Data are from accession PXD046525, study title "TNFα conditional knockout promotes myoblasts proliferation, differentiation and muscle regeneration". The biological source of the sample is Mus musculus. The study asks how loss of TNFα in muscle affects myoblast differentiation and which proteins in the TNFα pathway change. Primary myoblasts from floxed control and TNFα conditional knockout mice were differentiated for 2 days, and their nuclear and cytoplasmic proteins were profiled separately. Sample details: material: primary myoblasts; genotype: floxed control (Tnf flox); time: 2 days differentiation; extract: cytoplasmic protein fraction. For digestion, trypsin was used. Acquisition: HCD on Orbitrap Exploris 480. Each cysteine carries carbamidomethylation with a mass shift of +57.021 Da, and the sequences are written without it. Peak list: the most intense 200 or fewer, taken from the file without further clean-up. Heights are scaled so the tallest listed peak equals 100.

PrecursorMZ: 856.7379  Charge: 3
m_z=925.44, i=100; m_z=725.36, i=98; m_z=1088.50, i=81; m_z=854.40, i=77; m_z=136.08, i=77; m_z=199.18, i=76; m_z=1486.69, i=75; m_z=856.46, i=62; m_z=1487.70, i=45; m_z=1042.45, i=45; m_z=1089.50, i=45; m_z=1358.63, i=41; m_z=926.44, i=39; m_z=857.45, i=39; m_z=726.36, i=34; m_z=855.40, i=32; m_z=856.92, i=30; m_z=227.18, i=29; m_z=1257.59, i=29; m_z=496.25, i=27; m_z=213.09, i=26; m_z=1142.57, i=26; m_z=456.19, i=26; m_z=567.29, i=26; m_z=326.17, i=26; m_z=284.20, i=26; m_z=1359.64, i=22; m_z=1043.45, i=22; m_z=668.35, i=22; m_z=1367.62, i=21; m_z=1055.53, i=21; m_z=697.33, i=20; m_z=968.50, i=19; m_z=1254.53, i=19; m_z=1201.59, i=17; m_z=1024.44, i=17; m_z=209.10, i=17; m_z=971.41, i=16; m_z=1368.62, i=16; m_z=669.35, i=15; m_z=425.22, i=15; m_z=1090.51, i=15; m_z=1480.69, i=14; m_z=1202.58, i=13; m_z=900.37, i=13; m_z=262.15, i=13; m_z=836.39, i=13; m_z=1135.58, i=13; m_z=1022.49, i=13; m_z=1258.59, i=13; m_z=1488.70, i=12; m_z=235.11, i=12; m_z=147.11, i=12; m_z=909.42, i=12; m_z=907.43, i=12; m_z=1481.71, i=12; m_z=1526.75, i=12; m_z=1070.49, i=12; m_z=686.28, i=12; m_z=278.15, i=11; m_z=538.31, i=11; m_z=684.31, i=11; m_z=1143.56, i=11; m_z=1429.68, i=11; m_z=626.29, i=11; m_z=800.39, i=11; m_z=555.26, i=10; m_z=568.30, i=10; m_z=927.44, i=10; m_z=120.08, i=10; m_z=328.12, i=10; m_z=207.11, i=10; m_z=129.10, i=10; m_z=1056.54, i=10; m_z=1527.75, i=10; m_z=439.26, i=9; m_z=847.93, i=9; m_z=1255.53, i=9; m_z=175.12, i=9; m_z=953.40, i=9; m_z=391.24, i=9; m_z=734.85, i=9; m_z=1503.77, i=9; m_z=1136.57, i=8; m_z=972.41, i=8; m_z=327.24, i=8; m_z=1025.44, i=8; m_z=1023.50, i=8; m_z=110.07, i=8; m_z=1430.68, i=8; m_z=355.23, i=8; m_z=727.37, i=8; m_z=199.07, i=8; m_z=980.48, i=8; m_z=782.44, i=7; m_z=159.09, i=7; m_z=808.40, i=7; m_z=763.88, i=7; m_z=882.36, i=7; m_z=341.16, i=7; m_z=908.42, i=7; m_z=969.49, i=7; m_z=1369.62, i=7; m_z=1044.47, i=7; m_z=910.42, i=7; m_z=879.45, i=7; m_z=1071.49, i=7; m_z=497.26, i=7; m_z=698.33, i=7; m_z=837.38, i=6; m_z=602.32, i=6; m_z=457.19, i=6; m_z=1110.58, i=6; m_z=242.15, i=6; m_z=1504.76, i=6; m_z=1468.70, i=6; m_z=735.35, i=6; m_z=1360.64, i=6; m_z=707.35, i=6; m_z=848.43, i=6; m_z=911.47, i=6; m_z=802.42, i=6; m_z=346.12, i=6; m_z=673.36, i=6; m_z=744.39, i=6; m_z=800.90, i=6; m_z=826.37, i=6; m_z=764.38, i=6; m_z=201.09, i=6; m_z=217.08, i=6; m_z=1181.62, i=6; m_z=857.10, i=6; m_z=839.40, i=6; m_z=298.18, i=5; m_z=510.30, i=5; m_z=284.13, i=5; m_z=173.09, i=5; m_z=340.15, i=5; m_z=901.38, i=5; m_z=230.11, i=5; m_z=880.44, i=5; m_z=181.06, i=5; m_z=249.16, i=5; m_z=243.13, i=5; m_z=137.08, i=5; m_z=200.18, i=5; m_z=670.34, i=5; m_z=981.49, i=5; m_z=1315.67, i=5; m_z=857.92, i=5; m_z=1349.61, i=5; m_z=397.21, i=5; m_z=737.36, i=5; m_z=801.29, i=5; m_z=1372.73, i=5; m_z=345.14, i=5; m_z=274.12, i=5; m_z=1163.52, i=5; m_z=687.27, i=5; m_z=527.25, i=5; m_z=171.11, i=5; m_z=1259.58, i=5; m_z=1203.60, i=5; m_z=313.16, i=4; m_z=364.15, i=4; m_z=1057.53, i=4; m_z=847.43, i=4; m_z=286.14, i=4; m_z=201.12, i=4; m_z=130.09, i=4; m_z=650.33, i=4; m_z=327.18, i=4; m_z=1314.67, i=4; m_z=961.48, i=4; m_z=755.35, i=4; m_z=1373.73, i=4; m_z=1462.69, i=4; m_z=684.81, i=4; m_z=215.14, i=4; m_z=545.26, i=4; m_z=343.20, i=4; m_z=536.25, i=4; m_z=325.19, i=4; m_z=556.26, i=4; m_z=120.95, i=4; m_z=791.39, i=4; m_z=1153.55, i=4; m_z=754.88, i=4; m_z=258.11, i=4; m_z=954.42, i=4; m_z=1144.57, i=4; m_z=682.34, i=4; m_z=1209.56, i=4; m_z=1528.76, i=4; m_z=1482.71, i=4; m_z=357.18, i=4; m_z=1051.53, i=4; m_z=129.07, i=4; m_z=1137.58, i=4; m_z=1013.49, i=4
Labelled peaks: 175.12 [y1], 262.15 [y2], 425.22 [y3], 496.25 [y4], 567.29 [y5], 725.36 [y7], 854.40 [y8], 925.44 [y9], 1088.50 [y10], 1201.59 [y11], 1314.67 [y12], 1526.75 [y14], 763.88 [y14²⁺], 217.08 [b2], 346.12 [b3], 686.28 [b6], 900.37 [b8], 971.41 [b9], 1042.45 [b10], 1254.53 [b12], 1367.62 [b13], 1480.69 [b14], 650.33 [y6-H2O], 707.35 [y7-H2O], 836.39 [y8-H2O], 907.43 [y9-H2O], 1070.49 [y10-H2O], 754.88 [y14-H2O²⁺], 199.07 [b2-H2O], 328.12 [b3-H2O], 882.36 [b8-H2O], 953.40 [b9-H2O], 1024.44 [b10-H2O], 1349.61 [b13-H2O], 1462.69 [b14-H2O], 171.11 [internal-VA], 173.09 [internal-TA], 199.18 [internal-LL-CO], 201.09 [internal-AE], 207.11 [internal-YA-CO], 213.09 [internal-PD], 227.18 [internal-LL], 230.11 [internal-GTA], 235.11 [internal-YA], 242.15 [internal-VAA], 258.11 [internal-AEG], 284.13 [internal-EPG], 286.14 [internal-DVA], 326.17 [internal-PDL], 341.16 [internal-PGW], 357.18 [internal-DVAA], 364.15 [internal-YAE], 397.21 [internal-APDL], 439.26 [internal-PDLL], 456.19 [internal-PGWD], 555.26 [internal-PGWDV], 602.32 [internal-PDLLY], 626.29 [internal-PGWDVA], 673.36 [internal-PDLLYA], 136.08 [imm. Y], 159.09 [imm. W], 137.08 [imm. Y 13C], 200.18 [internal-LL-CO 13C], 327.18 [internal-PDL 13C], 457.19 [internal-PGWD 13C], 497.26 [y4 13C], 556.26 [internal-PGWDV 13C], 568.30 [y5 13C], 726.36 [y7 13C], 727.37 [y7 13C2], 764.38 [y14²⁺ 13C], 837.38 [y8-H2O 13C], 855.40 [y8 13C], 901.38 [b8 13C], 926.44 [y9 13C], 927.44 [y9 13C2], 972.41 [b9 13C], 1025.44 [b10-H2O 13C], 1043.45 [b10 13C], 1071.49 [y10-H2O 13C], 1089.50 [y10 13C], 1090.51 [y10 13C2], 1255.53 [b12 13C], 1315.67 [y12 13C], 1368.62 [b13 13C], 1369.62 [b13 13C2], 1481.71 [b14 13C], 1482.71 [b14 13C2], 1527.75 [y14 13C], 1528.76 [y14 13C2]
Rank 1: ESEPGWDVAAPDLLYAEGTAAYSR
Certainty: 0.99
Molecular formula: C114H166N28O40
Monoisotopic mass: 2567.1816 Da
Cleavages seen: 17 of 23
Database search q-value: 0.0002
From protein: Prolyl 3-hydroxylase 1 (P3h1, Q3V1T4)
Protein positions: 26-49
Protein's organism: Mus musculus
Neutral mass: 2567.192 Da
Termini: one end was not made by the enzyme